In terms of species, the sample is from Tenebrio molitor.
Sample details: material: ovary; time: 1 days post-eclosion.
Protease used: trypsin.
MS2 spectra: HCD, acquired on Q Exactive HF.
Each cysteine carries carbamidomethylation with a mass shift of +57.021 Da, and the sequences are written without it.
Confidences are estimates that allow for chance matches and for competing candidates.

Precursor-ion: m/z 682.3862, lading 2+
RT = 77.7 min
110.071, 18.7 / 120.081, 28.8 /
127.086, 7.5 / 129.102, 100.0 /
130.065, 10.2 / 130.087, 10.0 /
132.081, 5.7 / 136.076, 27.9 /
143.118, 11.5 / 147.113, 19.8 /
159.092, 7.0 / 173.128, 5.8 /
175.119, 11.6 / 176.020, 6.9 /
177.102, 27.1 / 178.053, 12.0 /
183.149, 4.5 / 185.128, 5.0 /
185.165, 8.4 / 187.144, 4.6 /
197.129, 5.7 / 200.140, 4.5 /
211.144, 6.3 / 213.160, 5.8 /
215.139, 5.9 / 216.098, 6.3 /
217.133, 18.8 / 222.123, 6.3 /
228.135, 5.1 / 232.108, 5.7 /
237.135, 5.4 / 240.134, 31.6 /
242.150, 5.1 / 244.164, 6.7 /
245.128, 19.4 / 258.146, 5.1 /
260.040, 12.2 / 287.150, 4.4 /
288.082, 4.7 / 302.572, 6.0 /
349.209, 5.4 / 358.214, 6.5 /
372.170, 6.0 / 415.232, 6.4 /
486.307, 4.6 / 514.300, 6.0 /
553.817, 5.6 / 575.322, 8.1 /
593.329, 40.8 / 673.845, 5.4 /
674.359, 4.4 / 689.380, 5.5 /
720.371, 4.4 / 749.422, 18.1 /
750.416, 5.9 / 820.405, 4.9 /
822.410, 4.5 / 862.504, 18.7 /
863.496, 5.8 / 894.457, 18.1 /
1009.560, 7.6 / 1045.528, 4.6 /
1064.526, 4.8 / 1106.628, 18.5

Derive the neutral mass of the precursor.
From (m/z − 1.00728) × 2 we get 1362.758 Da.

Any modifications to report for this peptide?
Nope.

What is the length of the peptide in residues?
Residues: 12.

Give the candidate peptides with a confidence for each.
EKPFLGVPFTTK (prob. 99%)

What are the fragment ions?
F immonium at 120.081, y1-H2O at 129.102, y1-NH3 at 130.087, y1 at 147.113, b2-H2O at 240.134, b2 at 258.146, y3 at 349.209, internal-PFL at 358.214, internal-PFLG at 415.232, internal-KPFL at 486.307, internal-PFLGV at 514.300, y10++ at 553.817, y5-H2O at 575.322, y5 at 593.329, y7 at 749.422, y8 at 862.504, y10 at 1106.628

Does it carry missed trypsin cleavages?
No.

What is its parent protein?
Amidase domain-containing protein (GEV33_011042, A0A8J6L965), residues 114 to 125.

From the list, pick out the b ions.
b2.